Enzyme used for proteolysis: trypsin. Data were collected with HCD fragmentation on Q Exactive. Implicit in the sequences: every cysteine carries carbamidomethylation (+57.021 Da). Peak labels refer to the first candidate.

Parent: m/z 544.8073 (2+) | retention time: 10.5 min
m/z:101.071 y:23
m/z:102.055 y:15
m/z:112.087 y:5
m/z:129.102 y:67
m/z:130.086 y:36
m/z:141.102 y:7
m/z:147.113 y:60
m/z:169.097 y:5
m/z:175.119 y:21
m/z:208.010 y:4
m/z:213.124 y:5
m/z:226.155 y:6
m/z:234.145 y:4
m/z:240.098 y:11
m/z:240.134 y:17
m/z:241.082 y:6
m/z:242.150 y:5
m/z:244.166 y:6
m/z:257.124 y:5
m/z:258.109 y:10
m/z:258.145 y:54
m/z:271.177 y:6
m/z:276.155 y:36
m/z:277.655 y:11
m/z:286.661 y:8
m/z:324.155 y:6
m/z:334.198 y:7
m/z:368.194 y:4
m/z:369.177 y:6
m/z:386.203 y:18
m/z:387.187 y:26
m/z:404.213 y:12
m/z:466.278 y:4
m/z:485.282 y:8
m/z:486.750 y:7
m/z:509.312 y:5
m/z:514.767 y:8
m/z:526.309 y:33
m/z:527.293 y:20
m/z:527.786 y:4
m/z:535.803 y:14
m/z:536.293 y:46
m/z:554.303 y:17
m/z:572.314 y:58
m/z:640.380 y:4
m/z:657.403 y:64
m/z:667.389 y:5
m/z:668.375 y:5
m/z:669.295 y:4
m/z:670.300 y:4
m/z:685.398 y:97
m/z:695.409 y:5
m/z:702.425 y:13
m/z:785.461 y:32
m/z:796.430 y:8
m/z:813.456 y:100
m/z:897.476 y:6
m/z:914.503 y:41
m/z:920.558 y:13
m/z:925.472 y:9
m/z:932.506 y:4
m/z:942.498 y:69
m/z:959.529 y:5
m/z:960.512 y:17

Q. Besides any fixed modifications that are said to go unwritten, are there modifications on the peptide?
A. Nope.

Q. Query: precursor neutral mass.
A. Taking the proton mass 1.00728 off the m/z and then multiplying by 2 gives 1087.600 Da.

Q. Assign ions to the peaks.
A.
- 147.113: y1 +K
- 276.155: y2 +E
- 404.213: y3 +Q
- 932.506: y8
- 485.282: b4
- 572.314: b5 +S
- 286.661: b5(2+)
- 685.398: b6 +I
- 813.456: b7 +Q
- 942.498: b8 +E
- 129.102: y1-H2O
- 130.086: y1-NH3
- 258.145: y2-H2O
- 386.203: y3-H2O
- 387.187: y3-NH3
- 554.303: b5-H2O
- 277.655: b5-H2O(2+)
- 667.389: b6-H2O
- 668.375: b6-NH3
- 334.198: b6-H2O(2+)
- 796.430: b7-NH3
- 925.472: b8-NH3
- 657.403: a6
- 785.461: a7
- 914.503: a8
- 535.803: prec-H2O(2+)
- 536.293: prec-NH3(2+)
- 240.098: int. QE-H2O
- 242.150: int. IQ
- 258.109: int. QE
- 101.071: Imm-Q
- 102.055: Imm-E
- 112.087: Imm-R-NH3

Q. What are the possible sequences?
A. RLNTSIQEK [99%]

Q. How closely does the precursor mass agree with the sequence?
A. Theoretical m/z 544.8066; mass error +1.4 ppm.

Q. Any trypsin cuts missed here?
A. Number missed: 1, directly after R1.

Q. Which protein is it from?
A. Protein unc-45 homolog B (UNC45B, Q8IWX7), residues 119 to 127.

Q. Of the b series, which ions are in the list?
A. b4, b5, b6, b7 and b8.